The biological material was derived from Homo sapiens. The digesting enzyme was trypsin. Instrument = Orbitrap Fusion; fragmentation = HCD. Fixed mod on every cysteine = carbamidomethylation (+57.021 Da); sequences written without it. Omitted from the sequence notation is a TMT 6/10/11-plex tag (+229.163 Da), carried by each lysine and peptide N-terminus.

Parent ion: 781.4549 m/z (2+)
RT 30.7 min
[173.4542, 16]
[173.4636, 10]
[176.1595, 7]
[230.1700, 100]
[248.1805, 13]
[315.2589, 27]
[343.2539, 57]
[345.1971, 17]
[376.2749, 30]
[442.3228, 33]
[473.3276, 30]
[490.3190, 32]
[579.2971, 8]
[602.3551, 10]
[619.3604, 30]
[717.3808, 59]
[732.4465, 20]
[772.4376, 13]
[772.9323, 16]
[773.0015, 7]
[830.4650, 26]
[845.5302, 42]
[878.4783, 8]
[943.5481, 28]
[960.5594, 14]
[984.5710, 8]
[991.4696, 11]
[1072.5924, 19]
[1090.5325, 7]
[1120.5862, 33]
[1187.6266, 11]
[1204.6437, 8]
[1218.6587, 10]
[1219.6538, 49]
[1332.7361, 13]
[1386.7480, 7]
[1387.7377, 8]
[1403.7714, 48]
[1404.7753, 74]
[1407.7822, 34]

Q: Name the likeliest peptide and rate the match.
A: IVCDLIENK (prob. 0.99)

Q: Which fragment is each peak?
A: tag ion 230.17; b(4) 717.38; b(1) 343.25; y(8) 1219.65; y(5) 845.53; y(7) 1120.59; b(2) 442.32; y(2) 490.32; y(1) 376.27; y(3) 619.36; b(6) 943.55; a(1) 315.26; b(5) 830.47; y(4) 732.45; b(7) 1072.59; y(6) 960.56; b(3) 602.36

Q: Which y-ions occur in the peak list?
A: y1, y2, y3, y4, y5, y6, y7 and y8.

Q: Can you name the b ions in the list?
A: b1, b2, b3, b4, b5, b6 and b7.

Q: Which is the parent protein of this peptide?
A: Unconventional myosin-Ie (MYO1E, Q12965), residues 445 to 453.